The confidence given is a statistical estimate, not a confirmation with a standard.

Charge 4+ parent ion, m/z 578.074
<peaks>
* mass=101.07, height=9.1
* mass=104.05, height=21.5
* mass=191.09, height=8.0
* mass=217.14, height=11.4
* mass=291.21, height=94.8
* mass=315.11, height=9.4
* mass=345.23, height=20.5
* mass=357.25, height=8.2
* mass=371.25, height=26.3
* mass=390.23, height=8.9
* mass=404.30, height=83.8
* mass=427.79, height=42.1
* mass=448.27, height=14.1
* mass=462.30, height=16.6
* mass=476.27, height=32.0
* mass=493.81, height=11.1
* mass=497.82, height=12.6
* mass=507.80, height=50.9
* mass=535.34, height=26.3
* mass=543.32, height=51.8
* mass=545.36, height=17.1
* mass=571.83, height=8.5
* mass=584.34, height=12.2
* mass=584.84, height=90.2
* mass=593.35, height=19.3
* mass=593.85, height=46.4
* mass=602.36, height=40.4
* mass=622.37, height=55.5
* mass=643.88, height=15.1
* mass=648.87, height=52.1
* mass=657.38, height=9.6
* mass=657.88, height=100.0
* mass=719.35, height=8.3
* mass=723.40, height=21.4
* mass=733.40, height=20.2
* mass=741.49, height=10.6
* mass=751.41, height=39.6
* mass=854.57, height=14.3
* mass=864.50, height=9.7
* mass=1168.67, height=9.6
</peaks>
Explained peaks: 101.07 -> imm(Q); 104.05 -> imm(M); 291.21 -> y1; 371.25 -> b5(2+); 404.30 -> y2; 427.79 -> b6(2+); 507.80 -> b7(2+); 535.34 -> y3; 543.32 -> b8(2+); 545.36 -> b3; 584.84 -> b9-H2O(2+); 593.85 -> b9(2+); 622.37 -> y4; 648.87 -> b10-H2O(2+); 657.88 -> b10(2+); 719.35 -> y11-H2O(2+); 723.40 -> b11(2+); 733.40 -> y5-H2O; 741.49 -> b5; 751.41 -> y5; 854.57 -> b6; 864.50 -> y6; 1168.67 -> b9-H2O
First choice: (itraq4)-AGK(itraq4)PVIC(cam)ATQMLESMIK(itraq4) - 99%
Molecular formula: C92[13C]9H177N24[15N]3O27S3
Matched intensity: 78%
Bond coverage: 13 of 16
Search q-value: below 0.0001
Protein: Pyruvate kinase PKM (Pkm, P52480)
Location: 320-336
Taxon: Mus musculus
Neutral mass: 2308.267 Da
Stretches of unproven order: A1-K3, P4-V5

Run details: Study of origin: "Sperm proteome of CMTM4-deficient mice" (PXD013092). Taxon: Mus musculus. Sample conditions: material: sperm; itraq mix: Cmtm4 knockout and wild type. Proteins were digested with trypsin. Recorded on Q Exactive.